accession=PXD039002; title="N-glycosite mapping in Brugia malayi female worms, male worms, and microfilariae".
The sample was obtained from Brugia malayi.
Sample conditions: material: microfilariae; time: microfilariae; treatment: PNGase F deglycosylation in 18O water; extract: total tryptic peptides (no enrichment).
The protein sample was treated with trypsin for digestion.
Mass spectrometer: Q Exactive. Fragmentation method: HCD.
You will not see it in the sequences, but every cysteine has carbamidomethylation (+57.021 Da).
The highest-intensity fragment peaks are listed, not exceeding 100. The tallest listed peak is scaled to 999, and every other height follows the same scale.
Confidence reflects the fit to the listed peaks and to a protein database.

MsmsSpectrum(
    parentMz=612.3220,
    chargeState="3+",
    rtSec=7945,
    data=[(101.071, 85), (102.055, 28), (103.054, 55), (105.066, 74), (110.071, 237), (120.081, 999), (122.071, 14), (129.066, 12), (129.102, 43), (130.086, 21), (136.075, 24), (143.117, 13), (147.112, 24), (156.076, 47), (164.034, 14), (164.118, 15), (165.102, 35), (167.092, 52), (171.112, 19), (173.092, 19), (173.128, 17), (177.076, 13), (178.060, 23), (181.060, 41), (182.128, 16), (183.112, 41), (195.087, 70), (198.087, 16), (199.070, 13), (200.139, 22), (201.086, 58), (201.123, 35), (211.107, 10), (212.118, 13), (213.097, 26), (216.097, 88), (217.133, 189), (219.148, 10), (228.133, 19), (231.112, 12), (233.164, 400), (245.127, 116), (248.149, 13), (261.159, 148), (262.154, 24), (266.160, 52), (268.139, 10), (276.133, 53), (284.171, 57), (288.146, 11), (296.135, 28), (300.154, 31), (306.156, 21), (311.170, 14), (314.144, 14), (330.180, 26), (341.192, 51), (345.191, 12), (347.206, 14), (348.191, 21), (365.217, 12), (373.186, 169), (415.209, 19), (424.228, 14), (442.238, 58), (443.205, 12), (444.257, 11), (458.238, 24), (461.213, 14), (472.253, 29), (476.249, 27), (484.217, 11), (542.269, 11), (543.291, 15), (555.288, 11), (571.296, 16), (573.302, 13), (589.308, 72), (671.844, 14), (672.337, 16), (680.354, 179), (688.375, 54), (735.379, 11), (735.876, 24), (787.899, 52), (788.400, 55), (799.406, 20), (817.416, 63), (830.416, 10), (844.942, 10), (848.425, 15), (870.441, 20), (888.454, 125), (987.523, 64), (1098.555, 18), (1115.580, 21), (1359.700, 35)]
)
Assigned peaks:
m/z 147.11: y1 +K
m/z 284.17: y2 +H
m/z 341.19: y3 +G
m/z 442.24: y4 +T
m/z 589.31: y5 +F
m/z 688.38: y6 +V
m/z 817.42: y7 +E
m/z 888.45: y8 +A
m/z 987.52: y9 +V
m/z 1115.58: y10 +Q
m/z 1359.70: y12 +PF
m/z 680.35: y12^2
m/z 787.90: y14^2 +SQ
m/z 261.16: b2 +FL
m/z 348.19: b3 +S
m/z 476.25: b4 +Q
m/z 573.30: b5 +P
m/z 848.43: b7 +FQ
m/z 129.10: y1-18
m/z 130.09: y1-17
m/z 266.16: y2-18
m/z 424.23: y4-18
m/z 571.30: y5-18
m/z 799.41: y7-18
m/z 870.44: y8-18
m/z 1098.56: y10-17
m/z 671.84: y12-17^2
m/z 735.38: y13-18^2
m/z 735.88: y13-17^2
m/z 330.18: b3-18
m/z 458.24: b4-18
m/z 555.29: b5-18
m/z 830.42: b7-18
m/z 233.16: a2
m/z 143.12: int VA-28
m/z 167.09: int GH-28
m/z 171.11: int VA
m/z 173.09: int AE-28
m/z 173.13: int LS-28
m/z 183.11: int LS-18
m/z 195.09: int GH
m/z 198.09: int SQ-18
m/z 200.14: int QV-28
m/z 201.09: int AE
m/z 201.12: int LS
m/z 216.10: int SQ
m/z 217.13: int PF-28
m/z 228.13: int QV
m/z 245.13: int PF
m/z 276.13: int FQ
m/z 296.14: int TGH
m/z 300.15: int VAE
m/z 373.19: int QPF
m/z 443.21: int FTGH
m/z 472.25: int PFQV
m/z 543.29: int PFQVA
m/z 672.34: int PFQVAE
m/z 101.07: imm(Q)
m/z 102.06: imm(E)
m/z 110.07: imm(H)
m/z 120.08: imm(F)
m/z 788.40: y14^2 iso1
Peptide matches:
1) FLSQPFQVAEVFTGHK (near certain)
PTMs: none
Monoisotopic mass: 1833.9414 Da
Intensity explained: 86%
Bond coverage: 14 of 15
Measured neutral mass: 1833.944 Da
Order not shown by the fragments: F1-L2